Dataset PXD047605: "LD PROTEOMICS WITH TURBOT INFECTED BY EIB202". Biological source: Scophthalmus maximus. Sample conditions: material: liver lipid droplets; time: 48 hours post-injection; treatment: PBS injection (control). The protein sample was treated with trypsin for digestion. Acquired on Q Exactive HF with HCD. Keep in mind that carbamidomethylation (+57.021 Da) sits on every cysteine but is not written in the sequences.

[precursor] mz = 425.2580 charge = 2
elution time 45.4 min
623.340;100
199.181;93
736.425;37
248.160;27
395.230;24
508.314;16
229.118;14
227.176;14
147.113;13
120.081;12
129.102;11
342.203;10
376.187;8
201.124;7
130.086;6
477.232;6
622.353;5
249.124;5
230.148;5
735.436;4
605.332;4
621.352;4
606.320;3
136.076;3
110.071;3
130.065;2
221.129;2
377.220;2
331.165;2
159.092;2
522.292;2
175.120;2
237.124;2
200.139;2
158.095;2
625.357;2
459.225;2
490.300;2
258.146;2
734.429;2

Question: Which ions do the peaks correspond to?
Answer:
- 147.113: y1+ +K
- 248.160: y2+ +T
- 395.230: y3+ +F
- 508.314: y4+ +I
- 623.340: y5+ +D
- 736.425: y6+ +I
- 227.176: b2+ +LI
- 342.203: b3+ +D
- 129.102: y1-H2O+
- 130.086: y1-NH3+
- 230.148: y2-H2O+
- 377.220: y3-H2O+
- 490.300: y4-H2O+
- 605.332: y5-H2O+
- 606.320: y5-NH3+
- 199.181: a2+
- 201.124: internal ID-CO
- 221.129: internal FT-CO
- 229.118: internal ID
- 249.124: internal FT
- 376.187: internal DIF
- 477.232: internal DIFT
- 120.081: immonium F

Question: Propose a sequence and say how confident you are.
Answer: LIDIFTK, 98%